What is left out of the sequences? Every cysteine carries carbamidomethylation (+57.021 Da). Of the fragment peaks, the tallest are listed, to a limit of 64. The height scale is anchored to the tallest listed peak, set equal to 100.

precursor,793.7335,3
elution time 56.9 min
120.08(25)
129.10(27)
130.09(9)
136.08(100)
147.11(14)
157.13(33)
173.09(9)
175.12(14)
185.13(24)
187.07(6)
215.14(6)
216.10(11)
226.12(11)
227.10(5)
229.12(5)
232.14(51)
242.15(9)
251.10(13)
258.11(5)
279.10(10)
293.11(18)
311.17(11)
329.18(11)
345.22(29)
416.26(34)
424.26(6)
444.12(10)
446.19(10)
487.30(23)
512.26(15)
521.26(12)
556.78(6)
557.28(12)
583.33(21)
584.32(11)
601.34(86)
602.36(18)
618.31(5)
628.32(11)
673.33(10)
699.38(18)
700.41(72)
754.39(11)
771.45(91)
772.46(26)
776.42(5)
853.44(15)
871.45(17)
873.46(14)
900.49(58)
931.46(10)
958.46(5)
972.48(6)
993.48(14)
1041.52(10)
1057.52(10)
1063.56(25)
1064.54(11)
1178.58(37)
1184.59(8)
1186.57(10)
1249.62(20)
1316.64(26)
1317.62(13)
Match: AIGSIDASGVTSAADYEAVNAAIGR
ID confidence: 99%
Mass error: +3.1 ppm; Share of listed intensity explained: 70%; Cleavages seen: 17 of 24; Order taken from the database: A1-I2, I5-A7, S8-V10, T11-A13
Fragment ions: 136.08 immonium Y; 157.13 a2; 175.12 y1; 185.13 b2; 187.07 internal-DA; 216.10 internal-ASG; 229.12 internal-ID; 232.14 y2; 242.15 b3; 251.10 internal-DY-CO; 258.11 internal-AAD; 279.10 internal-DY; 293.11 internal-YE; 311.17 b4-H2O; 329.18 b4; 345.22 y3; 416.26 y4; 424.26 b5-H2O; 487.30 y5; 584.32 y6-NH3; 601.34 y6; 628.32 b7; 700.41 y7; 771.45 y8; 853.44 b10-H2O; 871.45 b10; 900.49 y9; 1041.52 b12-H2O; 1063.56 y10; 1178.58 y11; 1249.62 y12; 1316.64 b15

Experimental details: Digestion: trypsin. The data were collected using HCD fragmentation.